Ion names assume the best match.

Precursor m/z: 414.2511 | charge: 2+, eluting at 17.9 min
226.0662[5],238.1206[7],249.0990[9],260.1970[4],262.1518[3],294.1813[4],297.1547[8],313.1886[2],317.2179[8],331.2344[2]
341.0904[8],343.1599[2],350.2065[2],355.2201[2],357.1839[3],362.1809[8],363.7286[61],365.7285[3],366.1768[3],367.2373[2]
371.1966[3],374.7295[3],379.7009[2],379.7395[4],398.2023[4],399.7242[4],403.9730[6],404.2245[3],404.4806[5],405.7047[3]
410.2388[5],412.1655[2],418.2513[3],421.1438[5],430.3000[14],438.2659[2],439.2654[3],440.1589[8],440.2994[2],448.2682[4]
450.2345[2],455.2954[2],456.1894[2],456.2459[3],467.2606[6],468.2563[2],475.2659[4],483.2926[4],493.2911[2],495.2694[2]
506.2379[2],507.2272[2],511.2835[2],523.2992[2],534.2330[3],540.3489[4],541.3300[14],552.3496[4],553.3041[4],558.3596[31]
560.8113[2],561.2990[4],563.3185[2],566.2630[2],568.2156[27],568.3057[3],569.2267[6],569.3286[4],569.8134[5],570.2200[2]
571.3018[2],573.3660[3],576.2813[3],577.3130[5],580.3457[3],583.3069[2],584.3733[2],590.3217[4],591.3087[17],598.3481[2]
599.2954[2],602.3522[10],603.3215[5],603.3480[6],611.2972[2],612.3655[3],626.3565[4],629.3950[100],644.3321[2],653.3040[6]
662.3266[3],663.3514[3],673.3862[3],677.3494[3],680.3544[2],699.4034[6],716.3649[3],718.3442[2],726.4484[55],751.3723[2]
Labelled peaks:
- 260.20: y2 +LK
- 317.22: y3 +G
- 430.30: y4 +I
- 558.36: y5 +Q
- 629.40: y6 +A
- 726.45: y7 +P
- 363.73: y7^2+
- 398.20: b4
- 511.28: b5 +I
- 568.31: b6 +G
- 541.33: y5-NH3
- 612.37: y6-NH3
- 483.29: a5
- 297.15: internal-PAQ
- 313.19: internal-AQI
- 410.24: internal-PAQI
- 467.26: internal-PAQIG
- 580.35: internal-PAQIGL
Peptide call: TPAQIGLK
Reliability: firm
Modified residues: none
Formula: C37H66N10O11
Calculated mass: 826.4913 Da
Precursor mass error: -4.4 ppm
Share of listed intensity explained: 50%
Cleavages seen: 6 of 7
Protein: Gliding motility protein GldO (BB050_00766, A0A1G5KDD9)
Measured neutral mass: 826.488 Da
Order taken from the database: L7-K8

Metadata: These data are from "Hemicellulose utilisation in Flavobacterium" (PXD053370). The sample was sourced from Flavobacterium sp. F52. Conditions of this sample: material: whole cells; medium: minimal A medium with glucose. Digest: trypsin. The peptides were measured on Orbitrap Fusion.